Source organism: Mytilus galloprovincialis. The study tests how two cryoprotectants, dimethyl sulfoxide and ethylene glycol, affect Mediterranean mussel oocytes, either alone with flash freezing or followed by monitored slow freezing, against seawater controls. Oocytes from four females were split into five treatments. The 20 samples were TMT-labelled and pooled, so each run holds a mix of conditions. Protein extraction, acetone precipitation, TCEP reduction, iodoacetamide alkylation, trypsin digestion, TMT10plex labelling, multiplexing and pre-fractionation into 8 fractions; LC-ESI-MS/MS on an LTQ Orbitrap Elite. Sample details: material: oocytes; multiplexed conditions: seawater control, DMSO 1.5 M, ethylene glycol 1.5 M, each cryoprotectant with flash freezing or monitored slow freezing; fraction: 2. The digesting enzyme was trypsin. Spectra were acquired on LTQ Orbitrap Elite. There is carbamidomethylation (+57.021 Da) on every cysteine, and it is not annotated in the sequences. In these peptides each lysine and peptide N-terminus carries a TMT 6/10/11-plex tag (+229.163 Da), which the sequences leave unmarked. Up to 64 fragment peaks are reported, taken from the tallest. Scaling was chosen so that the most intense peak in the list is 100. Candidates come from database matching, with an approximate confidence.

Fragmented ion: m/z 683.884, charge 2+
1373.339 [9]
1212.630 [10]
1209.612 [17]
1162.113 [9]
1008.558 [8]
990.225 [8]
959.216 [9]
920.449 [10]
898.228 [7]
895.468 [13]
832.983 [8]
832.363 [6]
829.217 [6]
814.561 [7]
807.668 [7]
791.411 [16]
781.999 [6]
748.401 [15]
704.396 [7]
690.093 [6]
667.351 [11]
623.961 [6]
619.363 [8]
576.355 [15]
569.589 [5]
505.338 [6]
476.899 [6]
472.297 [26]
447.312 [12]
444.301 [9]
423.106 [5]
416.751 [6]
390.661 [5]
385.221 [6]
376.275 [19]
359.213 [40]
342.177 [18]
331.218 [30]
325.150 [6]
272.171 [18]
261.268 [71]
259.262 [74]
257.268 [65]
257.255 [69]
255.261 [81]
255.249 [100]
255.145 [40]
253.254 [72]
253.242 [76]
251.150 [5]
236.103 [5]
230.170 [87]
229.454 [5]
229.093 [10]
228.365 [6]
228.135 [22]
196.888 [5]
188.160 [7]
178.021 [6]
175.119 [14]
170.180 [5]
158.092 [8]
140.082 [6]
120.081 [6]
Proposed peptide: ELFGDEAK
Certainty: very high
Modified residues: only the fixed ones
Calculated monoisotopic mass: 1365.7546 Da
Explained intensity: 24%
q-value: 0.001
Source protein: Prenylcysteine oxidase / farnesylcysteine lyase (MGAL_10B029304, A0A8B6ET55)
Protein positions: 46-53
Organism: Mytilus galloprovincialis
Matched peaks:
120.08	imm. F
230.17	cleaved tag
331.22	a1
359.21	b1
376.28	y1
444.30	a2
447.31	y2
472.30	b2
576.36	y3
619.36	b3
748.40	y5
791.41	b5
895.47	y6
920.45	b6
1008.56	y7